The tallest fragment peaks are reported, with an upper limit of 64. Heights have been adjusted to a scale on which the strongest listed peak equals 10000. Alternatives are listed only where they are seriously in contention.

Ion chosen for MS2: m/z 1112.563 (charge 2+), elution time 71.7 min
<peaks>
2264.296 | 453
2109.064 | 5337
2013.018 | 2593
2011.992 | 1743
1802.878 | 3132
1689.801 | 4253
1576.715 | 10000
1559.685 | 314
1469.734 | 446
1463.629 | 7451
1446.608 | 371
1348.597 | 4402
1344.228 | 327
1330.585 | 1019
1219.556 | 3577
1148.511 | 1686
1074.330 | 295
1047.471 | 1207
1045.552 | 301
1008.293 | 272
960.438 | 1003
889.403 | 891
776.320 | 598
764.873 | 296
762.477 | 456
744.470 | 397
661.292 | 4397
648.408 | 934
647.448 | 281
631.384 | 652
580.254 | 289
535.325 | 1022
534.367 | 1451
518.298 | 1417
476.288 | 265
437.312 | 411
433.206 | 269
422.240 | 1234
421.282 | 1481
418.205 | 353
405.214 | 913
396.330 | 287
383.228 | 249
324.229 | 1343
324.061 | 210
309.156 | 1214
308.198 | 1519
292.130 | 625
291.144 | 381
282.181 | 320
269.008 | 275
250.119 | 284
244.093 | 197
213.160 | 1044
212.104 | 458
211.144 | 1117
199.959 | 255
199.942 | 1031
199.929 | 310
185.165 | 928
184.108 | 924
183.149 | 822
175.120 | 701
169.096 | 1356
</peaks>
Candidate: NPPILILDEATSALDNENER
Assignment confidence: 99%
Modifications: none
Monoisotopic mass: 2223.1019 Da
Explained intensity: 79%
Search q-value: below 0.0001
Measured neutral mass: 2223.111 Da
Residues whose order the peaks leave open: N1-P2, N16-E17, N18-E19
Identified fragments:
<peaks>
2264.296 | 453 ?
2109.064 | 5337 ?
2013.018 | 2593 y18
2011.992 | 1743 ?
1802.878 | 3132 y16
1689.801 | 4253 y15
1576.715 | 10000 y14
1559.685 | 314 y14-NH3
1469.734 | 446 ?
1463.629 | 7451 y13
1446.608 | 371 y13-NH3
1348.597 | 4402 y12
1344.228 | 327 ?
1330.585 | 1019 y12-H2O
1219.556 | 3577 y11
1148.511 | 1686 y10
1074.330 | 295 ?
1047.471 | 1207 y9
1045.552 | 301 ?
1008.293 | 272 ?
960.438 | 1003 y8
889.403 | 891 y7
776.320 | 598 y6
764.873 | 296 ?
762.477 | 456 ?
744.470 | 397 b7-NH3
661.292 | 4397 y5
648.408 | 934 b6
647.448 | 281 internal-PPILIL
631.384 | 652 b6-NH3
580.254 | 289 ?
535.325 | 1022 b5
534.367 | 1451 internal-PPILI
518.298 | 1417 b5-NH3
476.288 | 265 ?
437.312 | 411 internal-PILI
433.206 | 269 ?
422.240 | 1234 b4
421.282 | 1481 internal-PPIL
418.205 | 353 y3
405.214 | 913 b4-NH3
396.330 | 287 ?
383.228 | 249 ?
324.229 | 1343 internal-PIL
324.061 | 210 ?
309.156 | 1214 b3
308.198 | 1519 internal-PPI
292.130 | 625 b3-NH3
291.144 | 381 b3-H2O
282.181 | 320 ?
269.008 | 275 ?
250.119 | 284 ?
244.093 | 197 internal-NE
213.160 | 1044 ?
212.104 | 458 b2
211.144 | 1117 internal-PI
199.959 | 255 ?
199.942 | 1031 ?
199.929 | 310 ?
185.165 | 928 ?
184.108 | 924 a2
183.149 | 822 internal-PI-CO
175.120 | 701 y1
169.096 | 1356 ?
</peaks>

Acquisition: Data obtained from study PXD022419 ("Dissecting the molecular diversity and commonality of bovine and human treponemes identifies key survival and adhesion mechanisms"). Experimental condition: organism: Treponema phagedenis; material: cell pellet. Proteolysis: trypsin. Mass spectrometer used: Q Exactive.